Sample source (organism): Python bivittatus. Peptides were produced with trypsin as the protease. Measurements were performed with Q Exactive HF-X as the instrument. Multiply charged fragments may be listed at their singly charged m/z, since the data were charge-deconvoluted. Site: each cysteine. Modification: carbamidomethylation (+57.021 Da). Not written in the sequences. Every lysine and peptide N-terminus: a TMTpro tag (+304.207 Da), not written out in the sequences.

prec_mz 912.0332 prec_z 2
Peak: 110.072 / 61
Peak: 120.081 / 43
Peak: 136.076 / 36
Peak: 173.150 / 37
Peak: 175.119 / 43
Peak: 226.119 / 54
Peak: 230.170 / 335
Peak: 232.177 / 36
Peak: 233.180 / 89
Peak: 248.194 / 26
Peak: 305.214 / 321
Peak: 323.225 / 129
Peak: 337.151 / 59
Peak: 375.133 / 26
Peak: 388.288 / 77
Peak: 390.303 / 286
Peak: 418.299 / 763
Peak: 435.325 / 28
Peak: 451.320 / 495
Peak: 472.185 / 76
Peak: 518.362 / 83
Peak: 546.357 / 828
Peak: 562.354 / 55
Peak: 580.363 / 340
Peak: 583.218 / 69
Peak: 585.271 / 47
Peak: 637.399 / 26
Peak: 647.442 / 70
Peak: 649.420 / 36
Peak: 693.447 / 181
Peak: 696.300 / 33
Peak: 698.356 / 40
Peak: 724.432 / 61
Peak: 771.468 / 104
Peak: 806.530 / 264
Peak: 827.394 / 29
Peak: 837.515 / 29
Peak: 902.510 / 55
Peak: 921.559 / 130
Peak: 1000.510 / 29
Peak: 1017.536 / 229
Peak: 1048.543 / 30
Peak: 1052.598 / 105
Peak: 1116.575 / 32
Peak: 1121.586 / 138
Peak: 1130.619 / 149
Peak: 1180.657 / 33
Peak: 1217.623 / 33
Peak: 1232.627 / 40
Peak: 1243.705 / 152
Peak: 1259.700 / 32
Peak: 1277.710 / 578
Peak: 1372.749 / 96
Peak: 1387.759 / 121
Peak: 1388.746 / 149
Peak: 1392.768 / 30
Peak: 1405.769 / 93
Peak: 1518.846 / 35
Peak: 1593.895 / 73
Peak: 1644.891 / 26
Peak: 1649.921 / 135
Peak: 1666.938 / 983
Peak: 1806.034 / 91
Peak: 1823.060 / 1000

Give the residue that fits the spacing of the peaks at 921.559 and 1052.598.
The residue mass of methionine (M) is 131.040, which matches the gap of 131.039.

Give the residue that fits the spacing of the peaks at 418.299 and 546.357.
Observed 128.058, residue mass 128.059, matched to glutamine (Q).

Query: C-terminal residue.
The residue is lysine (K).

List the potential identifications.
IQPQMDLIEK, 0.99

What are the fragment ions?
226.119,int. QP
305.214,tag ion
375.133,int. QMD
390.303,a1+
418.299,b1+
451.320,y1+
472.185,int. PQMD
518.362,a2+
546.357,b2+
562.354,y2-H2O+
580.363,y2+
585.271,int. PQMDL
693.447,y3+
698.356,int. PQMDLI
771.468,b4+
806.530,y4+
902.510,b5+
921.559,y5+
1000.510,b6-NH3+
1017.536,b6+
1052.598,y6+
1130.619,b7+
1180.657,y7+
1243.705,b8+
1259.700,y8-H2O+
1277.710,y8+
1372.749,b9+
1387.759,y9-H2O+
1388.746,y9-NH3+
1405.769,y9+
1823.060,precursor+

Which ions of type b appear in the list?
b1, b2, b4, b5, b6, b7, b8 and b9.

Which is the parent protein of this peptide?
protein-ribulosamine 3-kinase (FN3KRP, A0A9F2R1Y6), residues 173 to 182.

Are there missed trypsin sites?
None were missed.

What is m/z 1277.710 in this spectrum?
The m/z 1277.710 peak is y8+, meaning the last 8 residues (PQMDLIEK), charge 1+.